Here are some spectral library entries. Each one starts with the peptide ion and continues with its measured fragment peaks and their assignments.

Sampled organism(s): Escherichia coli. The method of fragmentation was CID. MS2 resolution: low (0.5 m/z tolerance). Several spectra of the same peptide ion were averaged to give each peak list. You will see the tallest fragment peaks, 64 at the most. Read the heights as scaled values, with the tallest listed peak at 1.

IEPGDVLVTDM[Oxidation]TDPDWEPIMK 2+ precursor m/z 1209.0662
> 482.3   0.03
> 488.2   0.14 <y4>
> 489.3   0.02 <y4 13C>
> 581.2   0.04
> 593.1   0.04 <b6-H2O>
> 599.3   0.02
> 617.4   0.04
> 692.1   0.02
> 724.2   0.03 <b7>
> 797.2   0.03
> 803.2   0.09 <y6>
> 804.3   0.03 <y6 13C>
> 823.2   0.09 <b8>
> 824.4   0.03
> 906.3   0.02 <b9-H2O>
> 924.3   0.02 <b9>
> 1015.2   0.45 <y8>
> 1016.3   0.19 <y8 13C>
> 1017.5   0.04
> 1039.4   0.04
> 1056.1   0.06
> 1079.0   0.12 <y19-H2O++>
> 1080.0   0.03
> 1087.9   1.00 <y19++>
> 1088.7   0.47
> 1130.3   0.07 <y9>
> 1131.4   0.03 <y9 13C>
> 1160.2   0.13
> 1161.3   0.06
> 1176.8   0.03
> 1177.3   0.06
> 1178.3   0.03
> 1186.2   0.03 <b11>
> 1191.1   0.04
> 1287.3   0.03 <b12>
> 1372.4   0.03
> 1378.5   0.08 <y11>
> 1379.5   0.05 <y11 13C>
> 1384.1   0.02
> 1402.4   0.20 <b13>
> 1403.2   0.11
> 1404.6   0.03
> 1493.3   0.09 <y12>
> 1494.3   0.05 <y12 13C>
> 1495.6   0.03
> 1530.7   0.03
> 1594.2   0.24 <y13>
> 1595.2   0.20 <y13 13C>
> 1596.6   0.05 <b15-H2O>
> 1614.5   0.04 <b15>
> 1615.4   0.03 <b15 13C>
> 1687.2   0.03
> 1688.1   0.03
> 1693.1   0.09
> 1694.1   0.08
> 1695.7   0.04
> 1800.2   0.03
> 1801.3   0.02
> 1806.3   0.05
> 1807.3   0.05
> 1808.3   0.03
> 1911.3   0.02
> 1929.3   0.09
> 1930.3   0.11
Estimated confidence: 99%